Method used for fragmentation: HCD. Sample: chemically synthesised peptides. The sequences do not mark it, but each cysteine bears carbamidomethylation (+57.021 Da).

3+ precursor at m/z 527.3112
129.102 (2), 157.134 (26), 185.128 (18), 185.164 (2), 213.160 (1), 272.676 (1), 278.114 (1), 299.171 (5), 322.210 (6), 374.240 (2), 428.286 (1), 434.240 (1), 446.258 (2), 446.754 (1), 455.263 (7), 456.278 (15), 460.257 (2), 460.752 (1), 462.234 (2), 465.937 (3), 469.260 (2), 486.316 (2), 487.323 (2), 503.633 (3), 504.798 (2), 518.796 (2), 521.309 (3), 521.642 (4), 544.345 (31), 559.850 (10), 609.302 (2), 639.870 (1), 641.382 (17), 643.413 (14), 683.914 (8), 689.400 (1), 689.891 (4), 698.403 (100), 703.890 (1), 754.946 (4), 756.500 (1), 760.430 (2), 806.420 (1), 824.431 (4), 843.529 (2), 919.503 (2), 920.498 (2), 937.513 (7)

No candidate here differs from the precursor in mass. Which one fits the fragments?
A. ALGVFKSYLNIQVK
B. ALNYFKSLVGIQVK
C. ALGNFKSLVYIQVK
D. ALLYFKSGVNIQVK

B

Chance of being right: 99%
Annotation:
129.10 y1-H2O
157.13 a2
185.13 b2
185.16 int LV-CO
213.16 int LV
272.68 y5(2+)
278.11 int NY
299.17 b3
322.21 y6(2+)
374.24 y3
428.29 int KSLV
434.24 a4
460.26 b8-H2O(2+)
460.75 b8-NH3(2+)
462.23 b4
465.94 y12(3+)
469.26 b8(2+)
486.32 y9(2+)
487.32 y4
503.63 y13(3+)
518.80 b9(2+)
521.31 precursor-H2O(3+)
521.64 precursor-NH3(3+)
544.35 y5
559.85 y10(2+)
609.30 b5
641.38 y11(2+)
643.41 y6
689.40 y12-H2O(2+)
689.89 y12-NH3(2+)
698.40 y12(2+)
754.95 y13(2+)
756.50 y7
806.42 b7-H2O
824.43 b7
843.53 y8
919.50 b8-H2O
937.51 b8